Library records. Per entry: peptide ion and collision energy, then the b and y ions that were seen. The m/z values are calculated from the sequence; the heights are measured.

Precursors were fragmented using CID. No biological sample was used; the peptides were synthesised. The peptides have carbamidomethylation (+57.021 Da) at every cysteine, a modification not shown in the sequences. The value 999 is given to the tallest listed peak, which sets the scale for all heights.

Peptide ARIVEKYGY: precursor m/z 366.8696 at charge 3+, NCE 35
182.081, 282 [y1+]
220.653, 304 [b4++]
228.146, 130 [b2+]
239.103, 65 [y2+]
265.634, 22 [y4++]
285.174, 326 [b5++]
330.155, 130 [y5++]
341.230, 586 [b3+]
349.221, 217 [b6++]
379.690, 87 [y6++]
402.166, 87 [y3+]
430.753, 65 [b7++]
436.232, 65 [y7++]
440.298, 326 [b4+]
459.264, 760 [b8++]
514.282, 22 [y8++]
530.261, 413 [y4+]
569.341, 109 [b5+]
659.304, 999 [y5+]

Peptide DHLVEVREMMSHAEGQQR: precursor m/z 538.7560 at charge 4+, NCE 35
175.119, 10 [y1+]
253.093, 140 [b2+]
344.672, 30 [y6++]
348.494, 40 [y9+++]
366.177, 70 [b3+]
413.202, 40 [y7++]
425.233, 10 [b7++]
431.236, 20 [y3+]
456.718, 20 [y8++]
465.246, 30 [b4+]
487.222, 20 [y12+++]
488.258, 170 [y4+]
488.896, 80 [b12+++]
489.754, 30 [b8++]
512.575, 90 [b13+++]
520.245, 999 [y13+++]
522.238, 70 [y9++]
555.274, 40 [b9++]
563.259, 70 [y14+++]
574.596, 20 [b15+++]
587.758, 30 [y10++]
594.288, 130 [b5+]
596.282, 450 [y15+++]
617.300, 170 [y5+]
620.794, 30 [b10++]
633.977, 949 [y16+++]
652.280, 20 [y11++]
659.968, 30 [b17+++]
664.310, 80 [b11++]
679.663, 20 [y17+++]
688.337, 170 [y6+]
693.357, 30 [b6+]
732.840, 20 [b12++]
844.386, 20 [y14++]

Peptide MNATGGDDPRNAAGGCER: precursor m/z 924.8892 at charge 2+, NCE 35
544.257, 999 [y10++]
578.235, 20 [y5+]
601.770, 20 [y11++]
647.245, 20 [b7+]
649.272, 20 [y6+]
720.309, 20 [y7+]
762.272, 220 [b8+]
834.352, 30 [y8+]
1087.506, 500 [y10+]
1202.533, 20 [y11+]

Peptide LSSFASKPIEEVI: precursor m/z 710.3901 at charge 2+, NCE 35
231.170, 40 [y2+]
360.213, 10 [y3+]
435.224, 20 [b4+]
489.255, 20 [y4+]
506.261, 70 [b5+]
530.787, 20 [b10++]
593.293, 100 [b6+]
595.309, 629 [b11++]
610.332, 30 [y11++]
644.843, 999 [b12++]
653.848, 20 [y12++]
699.392, 120 [y6+]
721.388, 140 [b7+]
827.487, 60 [y7+]
914.519, 110 [y8+]
931.525, 100 [b9+]
985.556, 60 [y9+]
1060.567, 90 [b10+]
1132.625, 20 [y10+]
1189.610, 310 [b11+]
1219.657, 10 [y11+]
1288.678, 40 [b12+]

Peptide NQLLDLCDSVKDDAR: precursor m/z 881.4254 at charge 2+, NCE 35
246.156, 27 [y2+]
356.193, 324 [b3+]
361.183, 108 [y3+]
395.706, 27 [y7++]
453.220, 54 [y8++]
469.277, 135 [b4+]
476.210, 216 [y4+]
533.235, 54 [y9++]
584.304, 135 [b5+]
589.777, 108 [y10++]
604.305, 459 [y5+]
647.291, 189 [y11++]
697.388, 270 [b6+]
701.338, 81 [b12++]
703.373, 216 [y6+]
758.851, 108 [b13++]
760.375, 567 [y13++]
790.405, 891 [y7+]
794.370, 81 [b14++]
824.404, 324 [y14++]
857.419, 243 [b7+]
905.432, 216 [y8+]
972.445, 135 [b8+]
1059.478, 54 [b9+]
1065.463, 567 [y9+]
1158.546, 108 [b10+]
1178.547, 999 [y10+]
1286.641, 54 [b11+]
1293.574, 999 [y11+]
1401.668, 216 [b12+]
1406.658, 486 [y12+]
1516.695, 783 [b13+]
1519.742, 216 [y13+]
1587.732, 54 [b14+]

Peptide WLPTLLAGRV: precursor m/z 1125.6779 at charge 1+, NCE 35
331.209, 10 [y3+]
397.223, 30 [b3+]
498.271, 100 [b4+]
515.330, 20 [y5+]
611.355, 150 [b5+]
628.414, 70 [y6+]
724.439, 160 [b6+]
729.462, 20 [y7+]
795.476, 130 [b7+]
826.515, 280 [y8+]
852.498, 60 [b8+]
939.599, 70 [y9+]
1008.599, 999 [b9+]

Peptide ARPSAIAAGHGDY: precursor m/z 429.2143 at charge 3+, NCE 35
182.081, 240 [y1+]
228.146, 10 [b2+]
242.137, 20 [b5++]
274.609, 20 [y5++]
297.108, 50 [y2+]
298.679, 390 [b6++]
310.127, 150 [y6++]
325.198, 20 [b3+]
334.198, 789 [b7++]
345.646, 719 [y7++]
354.130, 20 [y3+]
369.716, 729 [b8++]
398.227, 60 [b9++]
402.188, 130 [y8++]
412.230, 659 [b4+]
437.706, 20 [y9++]
466.757, 30 [b10++]
483.267, 290 [b5+]
491.188, 40 [y4+]
495.267, 60 [b11++]
529.749, 60 [y11++]
548.210, 639 [y5+]
552.781, 999 [b12++]
596.352, 390 [b6+]
619.247, 470 [y6+]
667.389, 100 [b7+]
690.284, 380 [y7+]

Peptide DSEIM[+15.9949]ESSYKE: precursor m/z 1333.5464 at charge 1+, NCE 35
439.219, 30 [y3+]
445.193, 20 [b4+]
526.251, 110 [y4+]
592.228, 50 [b5+]
613.283, 400 [y5+]
721.271, 120 [b6+]
742.325, 230 [y6+]
808.303, 130 [b7+]
889.361, 260 [y7+]
895.335, 90 [b8+]
1002.445, 300 [y8+]
1058.398, 270 [b9+]
1131.487, 70 [y9+]
1186.493, 60 [b10+]
1218.519, 999 [y10+]

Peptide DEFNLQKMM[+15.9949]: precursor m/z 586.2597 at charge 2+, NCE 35
166.053, 40 [y1+]
245.077, 240 [b2+]
277.127, 20 [y4++]
297.094, 240 [y2+]
390.691, 20 [y6++]
392.145, 140 [b3+]
425.189, 699 [y3+]
438.217, 20 [b7++]
464.225, 529 [y7++]
503.737, 60 [b8++]
506.188, 170 [b4+]
528.746, 20 [y8++]
553.247, 999 [y4+]
619.272, 579 [b5+]
666.331, 370 [y5+]
747.331, 260 [b6+]
780.374, 350 [y6+]
875.426, 120 [b7+]
927.443, 190 [y7+]
1006.466, 380 [b8+]

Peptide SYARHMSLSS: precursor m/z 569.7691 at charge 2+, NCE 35
193.082, 71 [y2+]
251.103, 54 [b2+]
306.166, 36 [y3+]
373.674, 89 [b6++]
393.198, 36 [y4+]
409.203, 107 [y7++]
417.190, 535 [b7++]
444.721, 107 [y8++]
473.732, 856 [b8++]
478.241, 143 [b4+]
517.248, 999 [b9++]
524.238, 71 [y5+]
526.253, 214 [y9++]
615.300, 178 [b5+]
661.297, 54 [y6+]
746.340, 410 [b6+]
817.398, 71 [y7+]
833.372, 196 [b7+]
888.436, 196 [y8+]
946.456, 178 [b8+]

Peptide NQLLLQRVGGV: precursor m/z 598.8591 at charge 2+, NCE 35
232.129, 90 [y3+]
243.109, 210 [b2+]
244.153, 20 [y5++]
331.198, 120 [y4+]
356.193, 340 [b3+]
433.764, 110 [b7++]
469.277, 460 [b4+]
477.808, 40 [y9++]
483.298, 330 [b8++]
487.299, 400 [y5+]
511.809, 280 [b9++]
540.320, 999 [b10++]
541.838, 60 [y10++]
582.361, 250 [b5+]
615.357, 350 [y6+]
710.420, 140 [b6+]
728.441, 519 [y7+]
841.525, 380 [y8+]
866.521, 280 [b7+]
954.609, 310 [y9+]
965.589, 350 [b8+]
1022.611, 60 [b9+]
1079.632, 40 [b10+]

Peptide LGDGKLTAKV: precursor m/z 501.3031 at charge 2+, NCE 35
171.113, 107 [b2+]
246.181, 133 [y2+]
286.140, 173 [b3+]
317.218, 93 [y3+]
330.226, 13 [y6++]
343.161, 67 [b4+]
358.737, 173 [y7++]
378.716, 27 [b8++]
416.250, 426 [y8++]
418.266, 133 [y4+]
442.764, 999 [b9++]
444.761, 693 [y9++]
471.256, 173 [b5+]
531.350, 200 [y5+]
584.340, 120 [b6+]
659.445, 67 [y6+]
685.388, 186 [b7+]
716.466, 293 [y7+]
756.425, 866 [b8+]
831.493, 160 [y8+]
884.520, 133 [b9+]
888.515, 133 [y9+]

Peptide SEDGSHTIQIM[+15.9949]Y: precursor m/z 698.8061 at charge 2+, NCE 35
217.082, 10 [b2+]
329.117, 400 [y2+]
332.109, 20 [b3+]
389.130, 20 [b4+]
442.201, 230 [y3+]
478.209, 20 [b9++]
534.751, 160 [b10++]
570.259, 150 [y4+]
590.769, 130 [y10++]
608.269, 999 [b11++]
613.221, 30 [b6+]
655.290, 20 [y11++]
683.343, 20 [y5+]
714.269, 30 [b7+]
784.391, 20 [y6+]
827.353, 250 [b8+]
921.450, 20 [y7+]
955.412, 420 [b9+]
1065.503, 10 [y9+]
1068.496, 659 [b10+]
1180.530, 30 [y10+]
1215.531, 30 [b11+]